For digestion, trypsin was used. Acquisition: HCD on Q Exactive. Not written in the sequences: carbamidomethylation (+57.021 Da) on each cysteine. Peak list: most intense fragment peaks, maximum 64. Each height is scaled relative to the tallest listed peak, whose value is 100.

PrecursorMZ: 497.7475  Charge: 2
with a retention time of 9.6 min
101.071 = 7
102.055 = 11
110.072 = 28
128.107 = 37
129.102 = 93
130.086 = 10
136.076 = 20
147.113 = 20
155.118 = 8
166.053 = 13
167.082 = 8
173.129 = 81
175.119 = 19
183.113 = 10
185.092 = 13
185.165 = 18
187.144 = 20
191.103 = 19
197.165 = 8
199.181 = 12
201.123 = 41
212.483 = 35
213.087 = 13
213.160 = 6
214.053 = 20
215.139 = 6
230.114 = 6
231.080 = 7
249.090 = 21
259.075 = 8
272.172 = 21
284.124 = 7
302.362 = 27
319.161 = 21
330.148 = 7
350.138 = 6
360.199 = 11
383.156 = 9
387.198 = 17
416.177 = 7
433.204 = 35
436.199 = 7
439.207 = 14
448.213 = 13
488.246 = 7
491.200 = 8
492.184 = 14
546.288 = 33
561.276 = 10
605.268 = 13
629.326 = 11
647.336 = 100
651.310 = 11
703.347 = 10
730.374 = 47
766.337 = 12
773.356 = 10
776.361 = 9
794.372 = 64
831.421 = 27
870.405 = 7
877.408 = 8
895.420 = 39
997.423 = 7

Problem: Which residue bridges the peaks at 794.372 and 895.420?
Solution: That is a gap of 101.048, so it matches threonine (T) (residue mass 101.048).

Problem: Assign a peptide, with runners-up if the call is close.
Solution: VTM(ox)TLNGDK, probability 99%

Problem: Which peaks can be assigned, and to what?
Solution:
129.102 → y1-H2O+
130.086 → y1-NH3+
147.113 → y1+
173.129 → a2+
183.113 → b2-H2O+
187.144 → int TL-CO
201.123 → b2+
215.139 → int TL
231.080 → int TM(ox)-H2O
249.090 → int TM(ox)
319.161 → y3+
330.148 → b3-H2O+
350.138 → int TM(ox)T
416.177 → y4-NH3+
433.204 → y4+
439.207 → y8-H2O++
448.213 → y8++
546.288 → y5+
629.326 → y6-H2O+
647.336 → y6+
730.374 → y7-CH4SO+
776.361 → y7-H2O+
794.372 → y7+
831.421 → y8-CH4SO+
877.408 → y8-H2O+
895.420 → y8+